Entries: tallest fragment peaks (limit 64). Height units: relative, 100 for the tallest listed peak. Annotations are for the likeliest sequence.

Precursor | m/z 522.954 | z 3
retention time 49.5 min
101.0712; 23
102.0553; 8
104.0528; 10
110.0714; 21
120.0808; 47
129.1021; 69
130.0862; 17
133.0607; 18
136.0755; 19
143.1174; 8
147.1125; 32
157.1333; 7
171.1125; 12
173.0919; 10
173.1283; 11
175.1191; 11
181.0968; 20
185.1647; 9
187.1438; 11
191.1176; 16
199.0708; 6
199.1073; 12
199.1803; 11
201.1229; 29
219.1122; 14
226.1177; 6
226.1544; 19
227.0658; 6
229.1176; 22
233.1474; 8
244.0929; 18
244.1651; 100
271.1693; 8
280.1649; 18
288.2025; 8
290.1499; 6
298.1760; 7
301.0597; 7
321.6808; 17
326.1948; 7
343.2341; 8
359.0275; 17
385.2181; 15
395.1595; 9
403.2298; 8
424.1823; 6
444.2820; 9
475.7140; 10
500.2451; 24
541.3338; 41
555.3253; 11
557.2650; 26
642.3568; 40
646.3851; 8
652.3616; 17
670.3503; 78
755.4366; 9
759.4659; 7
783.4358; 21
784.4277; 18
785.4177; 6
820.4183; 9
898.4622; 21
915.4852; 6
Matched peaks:
147.11  y(1) +K
244.17  y(2) +P
343.23  y(3) +V
444.28  y(4) +T
541.33  y(5) +P
271.17  y(5)^2+
229.12  b(2) +DI
385.22  b(3) +R
500.25  b(4) +N[Deamidated]
557.27  b(5) +G
670.35  b(6) +I
783.44  b(7) +L
898.46  b(8) +D
129.10  y(1)-H2O
130.09  y(1)-NH3
226.15  y(2)-H2O
652.36  y(6)-NH3
326.19  y(6)-H2O^2+
201.12  a(2)
642.36  a(6)
755.44  a(7)
143.12  int. GI-CO
171.11  int. GI
181.10  int. PT-H2O
199.11  int. PT
226.12  int. QP
244.09  int. DQ
280.16  int. PTV-H2O
298.18  int. PTV
101.07  imm Q
Proposed sequence: DIRN[Deamidated]GILDQPTVPK
Confidence: confident
PTMs: deamidation on N4; Monoisotopic mass: 1565.8413 Da; Matched intensity: 65%; Backbone bonds with an ion: 12 of 13; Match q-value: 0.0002; Order not shown by the fragments: D1-I2

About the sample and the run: The sample was prepared from Drosophila melanogaster. Proteolysis was carried out with trypsin. Data were collected with HCD fragmentation on Q Exactive.